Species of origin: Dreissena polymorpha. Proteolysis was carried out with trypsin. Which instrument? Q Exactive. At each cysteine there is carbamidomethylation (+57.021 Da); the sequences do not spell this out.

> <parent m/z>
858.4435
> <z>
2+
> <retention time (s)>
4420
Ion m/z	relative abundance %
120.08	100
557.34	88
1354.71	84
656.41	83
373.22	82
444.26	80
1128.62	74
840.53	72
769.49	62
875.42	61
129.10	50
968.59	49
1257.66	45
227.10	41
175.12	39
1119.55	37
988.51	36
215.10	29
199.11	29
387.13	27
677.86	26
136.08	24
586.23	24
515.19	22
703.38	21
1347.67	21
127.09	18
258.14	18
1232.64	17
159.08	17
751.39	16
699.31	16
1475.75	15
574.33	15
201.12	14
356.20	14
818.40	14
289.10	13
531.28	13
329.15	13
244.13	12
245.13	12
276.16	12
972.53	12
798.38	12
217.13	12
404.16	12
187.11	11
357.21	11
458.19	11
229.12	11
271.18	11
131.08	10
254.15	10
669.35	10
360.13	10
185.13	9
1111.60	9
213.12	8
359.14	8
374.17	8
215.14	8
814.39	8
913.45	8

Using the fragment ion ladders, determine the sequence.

Taking the precursor at m/z 858.4435 with its charge of 2+, we get a neutral mass of 1714.872 Da.

Here is the y series, read from the C-terminus and starting from water plus a proton (19.018):
y1 175.12: +156.10 = R
y2 276.16: +101.04 = T
y3 373.22: +97.06 = P
y4 444.26: +71.04 = A
y5 557.34: +113.08 = L/I
y6 656.41: +99.07 = V
y7 769.49: +113.08 = L/I
y8 840.53: +71.04 = A
y9 968.59: +128.06 = Q
y10 1128.62: +160.03 = C(+57.02)
y11 1257.66: +129.04 = E
y12 1354.71: +97.05 = P
Whole peptide (MH+) minus the last y ion: 361.17 = an open gap

So far the sequence reads {361.17}PECQALVLAPTR, with masses in place of the unread parts. I and L are not distinguished.

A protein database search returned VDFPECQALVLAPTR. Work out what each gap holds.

361.17 = VDF (calculated 361.164)
Whole peptide: calculated 1714.871 Da, measured 1714.872.

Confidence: 99%
Peaks accounted for: 175.12 = y1 +R | 276.16 = y2 +T | 373.22 = y3 +P | 444.26 = y4 +A | 557.34 = y5 +L | 656.41 = y6 +V | 769.49 = y7 +L | 840.53 = y8 +A | 968.59 = y9 +Q | 1128.62 = y10 +C | 1257.66 = y11 +E | 1354.71 = y12 +P | 677.86 = y12++ | 751.39 = y13++ +F | 215.10 = b2 +VD | 356.20 = y3-NH3 | 1111.60 = y10-NH3 | 669.35 = y12-NH3++ | 187.11 = a2 | 185.13 = internal AL | 199.11 = internal PT | 217.13 = internal FP-CO | 227.10 = internal PE | 245.13 = internal FP | 289.10 = internal CQ | 360.13 = internal CQA | 374.17 = internal FPE | 387.13 = internal PEC | 515.19 = internal PECQ | 586.23 = internal PECQA | 699.31 = internal PECQAL | 120.08 = imm(F)